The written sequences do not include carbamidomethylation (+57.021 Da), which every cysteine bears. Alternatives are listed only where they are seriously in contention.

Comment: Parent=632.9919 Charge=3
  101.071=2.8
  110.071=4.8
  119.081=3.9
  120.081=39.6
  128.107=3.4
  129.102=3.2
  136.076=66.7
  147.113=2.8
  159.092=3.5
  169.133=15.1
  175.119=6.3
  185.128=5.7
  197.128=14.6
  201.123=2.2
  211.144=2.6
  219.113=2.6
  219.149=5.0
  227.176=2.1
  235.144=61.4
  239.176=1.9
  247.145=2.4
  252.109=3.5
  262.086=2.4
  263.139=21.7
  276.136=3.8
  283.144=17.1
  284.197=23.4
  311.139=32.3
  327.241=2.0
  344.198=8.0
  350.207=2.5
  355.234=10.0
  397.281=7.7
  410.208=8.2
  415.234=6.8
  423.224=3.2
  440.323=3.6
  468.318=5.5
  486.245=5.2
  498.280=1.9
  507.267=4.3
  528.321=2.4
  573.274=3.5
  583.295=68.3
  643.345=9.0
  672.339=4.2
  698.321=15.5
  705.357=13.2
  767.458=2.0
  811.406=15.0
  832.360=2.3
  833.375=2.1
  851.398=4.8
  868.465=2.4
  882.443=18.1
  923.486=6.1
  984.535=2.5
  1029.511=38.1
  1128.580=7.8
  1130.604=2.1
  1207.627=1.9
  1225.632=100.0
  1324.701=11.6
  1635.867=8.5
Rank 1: YVYFVPVFALDPSSHR - 0.98
Mods: none
Formula: C92H129N21O23
Theoretical neutral mass: 1895.9570 Da
Backbone bonds with an ion: 11 of 15
Fragment matches:
imm. H: 110.071
imm. F: 120.081
imm. Y: 136.076
internal VP-CO: 169.133
y_1: 175.119
internal AL: 185.128
internal VP: 197.128
internal FA: 219.113
internal FV-CO: 219.149
a_2: 235.144
internal FV: 247.145
b_2: 263.139
y_5-H2O(2+): 283.144
internal YF: 311.139
internal FVP: 344.198
internal VYF: 410.208
internal PVFA: 415.234
y_4: 486.245
internal PVFAL: 528.321
b_4: 573.274
y_5: 583.295
internal PVFALD: 643.345
b_5: 672.339
y_6: 698.321
y_7: 811.406
b_7: 868.465
y_8: 882.443
y_9: 1029.511
y_10: 1128.580
y_11-H2O: 1207.627
y_11: 1225.632
y_12: 1324.701

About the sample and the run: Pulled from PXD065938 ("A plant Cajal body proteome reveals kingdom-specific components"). Sample organism: Nicotiana benthamiana. Recorded for this sample: material: leaf nuclear fractions and isolated Cajal bodies; extract: fluorescence-activated sorted nuclei and particles, crosslink reversed; method: label-free, Orbitrap Exploris 480, top20 HCD; pooled peak list. Proteins were cut into peptides with trypsin. Where isotope peaks gave a fragment's charge, it was converted to its singly charged m/z.